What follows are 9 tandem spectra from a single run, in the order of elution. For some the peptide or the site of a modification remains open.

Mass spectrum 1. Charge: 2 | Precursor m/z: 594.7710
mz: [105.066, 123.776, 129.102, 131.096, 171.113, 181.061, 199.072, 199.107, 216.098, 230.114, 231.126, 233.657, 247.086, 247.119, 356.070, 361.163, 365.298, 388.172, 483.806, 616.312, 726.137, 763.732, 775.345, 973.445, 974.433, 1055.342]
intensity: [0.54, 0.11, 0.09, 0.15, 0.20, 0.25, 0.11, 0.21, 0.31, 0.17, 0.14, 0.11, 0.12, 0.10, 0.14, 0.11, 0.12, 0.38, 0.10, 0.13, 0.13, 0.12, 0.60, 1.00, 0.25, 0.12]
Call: SQPTPQDEMR
Conf.: 0.45
Competing matches: none close
Fragment assignments: 775.345 -> y6, 388.172 -> y6++, 973.445 -> y8, 216.098 -> b2, 199.072 -> b2-NH3, 171.113 -> internal-PT-CO, 199.107 -> internal-PT

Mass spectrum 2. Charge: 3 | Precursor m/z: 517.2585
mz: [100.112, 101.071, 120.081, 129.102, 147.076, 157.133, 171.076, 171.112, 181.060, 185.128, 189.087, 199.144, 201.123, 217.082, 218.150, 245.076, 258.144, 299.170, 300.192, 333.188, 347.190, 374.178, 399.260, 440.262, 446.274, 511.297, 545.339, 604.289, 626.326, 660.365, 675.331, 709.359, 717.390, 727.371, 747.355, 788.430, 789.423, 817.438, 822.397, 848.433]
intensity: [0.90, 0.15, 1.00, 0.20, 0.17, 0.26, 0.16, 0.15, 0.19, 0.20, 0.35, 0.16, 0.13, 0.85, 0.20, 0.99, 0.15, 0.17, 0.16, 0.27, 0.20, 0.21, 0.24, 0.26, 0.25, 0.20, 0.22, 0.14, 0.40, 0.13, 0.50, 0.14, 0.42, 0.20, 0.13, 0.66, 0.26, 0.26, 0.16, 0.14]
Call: RSPVADTFAQEEAK as its M+1 isotope
Conf.: 0.99
Competing matches: none close
Fragment assignments: 218.150 -> y2, 347.190 -> y3, 604.289 -> y5, 675.331 -> y6, 822.397 -> y7, 440.262 -> b4, 511.297 -> b5, 626.326 -> b6, 727.371 -> b7, 129.102 -> y1-H2O, 201.123 -> y2-NH3, 709.359 -> b7-H2O, 101.071 -> imm Q, 120.081 -> imm F

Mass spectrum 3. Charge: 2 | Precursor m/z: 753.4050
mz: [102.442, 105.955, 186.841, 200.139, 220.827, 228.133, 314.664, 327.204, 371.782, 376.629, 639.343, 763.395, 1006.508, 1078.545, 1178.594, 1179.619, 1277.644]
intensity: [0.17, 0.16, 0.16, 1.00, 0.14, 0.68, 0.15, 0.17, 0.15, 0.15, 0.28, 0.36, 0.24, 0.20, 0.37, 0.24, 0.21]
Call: NIVTADKLESTASR as its M+1 isotope
Conf.: 0.90
Competing matches: none close
Fragment assignments: 763.395 -> y7, 1006.508 -> y9, 1178.594 -> y11, 639.343 -> y12++, 228.133 -> b2, 327.204 -> b3, 200.139 -> a2

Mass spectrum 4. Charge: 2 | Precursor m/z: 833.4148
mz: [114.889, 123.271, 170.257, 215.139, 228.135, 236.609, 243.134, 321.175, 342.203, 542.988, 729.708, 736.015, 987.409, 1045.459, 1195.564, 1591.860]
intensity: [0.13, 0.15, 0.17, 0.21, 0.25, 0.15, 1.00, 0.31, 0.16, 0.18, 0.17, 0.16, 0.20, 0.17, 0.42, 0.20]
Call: LEVQTTMNQDALSSK as its M+1 isotope
Conf.: 0.90
Competing matches: none close
Fragment assignments: 321.175 -> y3, 1195.564 -> y11, 243.134 -> b2, 342.203 -> b3, 215.139 -> a2, 228.135 -> internal-VQ

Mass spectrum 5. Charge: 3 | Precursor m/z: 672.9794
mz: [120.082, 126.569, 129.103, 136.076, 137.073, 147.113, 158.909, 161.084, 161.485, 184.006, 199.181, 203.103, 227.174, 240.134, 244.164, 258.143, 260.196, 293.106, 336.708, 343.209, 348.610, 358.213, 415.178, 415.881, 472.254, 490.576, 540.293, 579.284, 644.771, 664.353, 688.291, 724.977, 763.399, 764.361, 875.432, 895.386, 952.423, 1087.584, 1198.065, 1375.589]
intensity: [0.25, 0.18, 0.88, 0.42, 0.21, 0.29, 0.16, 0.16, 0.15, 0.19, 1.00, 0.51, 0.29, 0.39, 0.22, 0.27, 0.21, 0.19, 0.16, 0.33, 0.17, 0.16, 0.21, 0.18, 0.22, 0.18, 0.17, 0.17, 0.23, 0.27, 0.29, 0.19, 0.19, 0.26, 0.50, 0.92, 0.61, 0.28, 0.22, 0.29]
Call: ILGDEISHEEEEYEAPR as its M+1 isotope
Conf.: 0.85
Competing matches: none close
Fragment assignments: 343.209 -> y3, 472.254 -> y4, 764.361 -> y6, 644.771 -> y10++, 1375.589 -> y11, 688.291 -> y11++, 895.386 -> y15++, 227.174 -> b2, 199.181 -> a2, 136.076 -> imm Y

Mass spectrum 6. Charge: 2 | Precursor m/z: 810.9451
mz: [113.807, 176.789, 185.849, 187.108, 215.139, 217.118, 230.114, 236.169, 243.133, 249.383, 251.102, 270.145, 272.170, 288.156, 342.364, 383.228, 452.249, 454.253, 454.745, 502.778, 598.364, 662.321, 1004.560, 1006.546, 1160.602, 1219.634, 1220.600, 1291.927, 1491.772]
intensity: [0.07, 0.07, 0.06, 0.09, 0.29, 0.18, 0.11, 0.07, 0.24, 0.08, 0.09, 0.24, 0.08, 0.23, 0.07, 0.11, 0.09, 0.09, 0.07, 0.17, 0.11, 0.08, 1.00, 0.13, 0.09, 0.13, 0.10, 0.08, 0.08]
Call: SVTLSQPPPDNVIPR as its M+1 isotope
Conf.: 0.99
Competing matches: none close
Fragment assignments: 272.170 -> y2, 598.364 -> y5, 454.253 -> y8++, 1004.560 -> y9, 502.778 -> y9++, 1219.634 -> y11, 187.108 -> b2, 288.156 -> b3, 270.145 -> b3-H2O, 383.228 -> b4-H2O, 215.139 -> internal-TL

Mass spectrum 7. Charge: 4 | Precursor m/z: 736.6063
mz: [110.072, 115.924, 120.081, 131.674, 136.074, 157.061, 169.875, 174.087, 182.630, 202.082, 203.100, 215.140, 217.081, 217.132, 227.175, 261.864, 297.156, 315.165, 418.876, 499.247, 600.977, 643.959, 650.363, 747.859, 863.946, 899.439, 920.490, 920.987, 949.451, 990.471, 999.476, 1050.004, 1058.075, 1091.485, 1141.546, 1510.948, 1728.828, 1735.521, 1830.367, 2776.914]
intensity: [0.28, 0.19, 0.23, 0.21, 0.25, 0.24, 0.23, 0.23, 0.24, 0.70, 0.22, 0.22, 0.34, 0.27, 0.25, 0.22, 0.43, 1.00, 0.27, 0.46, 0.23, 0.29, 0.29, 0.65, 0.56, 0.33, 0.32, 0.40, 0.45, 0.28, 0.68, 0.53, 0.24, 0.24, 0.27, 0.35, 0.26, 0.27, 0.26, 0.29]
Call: NSILTDEATTTEATPFHFGSGHVQPER as its M+1 isotope
Conf.: 0.60
Competing matches: none close
Fragment assignments: 747.859 -> y13++, 999.476 -> y18++, 1050.004 -> y19++, 202.082 -> b2, 315.165 -> b3, 949.451 -> y9-NH3, 990.471 -> y18-H2O++, 297.156 -> b3-H2O, 174.087 -> a2, 203.100 -> internal-TT, 215.140 -> internal-LT, 217.081 -> internal-TD, 227.175 -> internal-IL, 110.072 -> imm H, 120.081 -> imm F

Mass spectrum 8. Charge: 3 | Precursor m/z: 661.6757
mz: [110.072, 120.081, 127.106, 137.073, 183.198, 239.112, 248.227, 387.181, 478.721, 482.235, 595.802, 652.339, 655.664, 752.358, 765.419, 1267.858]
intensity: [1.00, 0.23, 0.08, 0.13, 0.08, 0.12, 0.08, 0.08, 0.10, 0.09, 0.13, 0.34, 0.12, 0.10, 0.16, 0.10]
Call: HTDVIDAITNHLGIGSYR as its M+1 isotope
Conf.: 0.90
Competing matches: none close
Fragment assignments: 482.235 -> y4, 652.339 -> y6, 765.419 -> y7, 239.112 -> b2, 752.358 -> b7, 655.664 -> precursor-NH3+++, 110.072 -> imm H

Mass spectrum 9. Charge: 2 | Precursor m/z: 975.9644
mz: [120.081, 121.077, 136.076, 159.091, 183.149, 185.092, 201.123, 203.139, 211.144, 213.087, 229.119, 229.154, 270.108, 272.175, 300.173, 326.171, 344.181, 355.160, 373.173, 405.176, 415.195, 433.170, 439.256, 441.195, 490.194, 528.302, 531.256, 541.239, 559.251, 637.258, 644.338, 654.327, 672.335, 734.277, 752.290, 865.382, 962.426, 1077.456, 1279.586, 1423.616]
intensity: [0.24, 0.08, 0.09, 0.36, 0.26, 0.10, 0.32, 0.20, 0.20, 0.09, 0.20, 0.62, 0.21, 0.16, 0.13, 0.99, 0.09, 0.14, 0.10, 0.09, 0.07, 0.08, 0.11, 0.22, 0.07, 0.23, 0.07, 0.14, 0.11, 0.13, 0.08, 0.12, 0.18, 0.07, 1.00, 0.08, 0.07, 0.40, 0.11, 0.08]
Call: WLDGSLPGDYGFDPLDLA
Conf.: 0.90
Competing matches: none close
Fragment assignments: 203.139 -> y2, 528.302 -> y5, 1279.586 -> y12, 300.173 -> b2, 415.195 -> b3, 559.251 -> b5, 672.335 -> b6, 1423.616 -> b13, 541.239 -> b5-H2O, 654.327 -> b6-H2O, 272.175 -> a2, 531.256 -> a5, 644.338 -> a6, 270.108 -> internal-PGD, 326.171 -> internal-DPL, 373.173 -> internal-LDGS, 433.170 -> internal-PGDY, 439.256 -> internal-PLDL, 441.195 -> internal-DPLD, 490.194 -> internal-PGDYG, 637.258 -> internal-PGDYGF, 120.081 -> imm F, 136.076 -> imm Y, 159.091 -> imm W

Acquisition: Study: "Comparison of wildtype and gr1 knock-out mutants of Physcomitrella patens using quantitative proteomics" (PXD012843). The specimen is from Physcomitrium patens. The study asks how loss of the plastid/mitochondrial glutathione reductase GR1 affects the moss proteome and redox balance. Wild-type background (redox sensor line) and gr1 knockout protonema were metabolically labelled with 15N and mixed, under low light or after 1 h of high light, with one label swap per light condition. Experimental condition: material: protonema; treatment: high light; time: 1 h; mixed genotypes: wild type background (plastid roGFP2 sensor line) and gr1 knockout. The digesting enzyme was trypsin. Fragmentation was carried out by HCD, with Q Exactive as the instrument.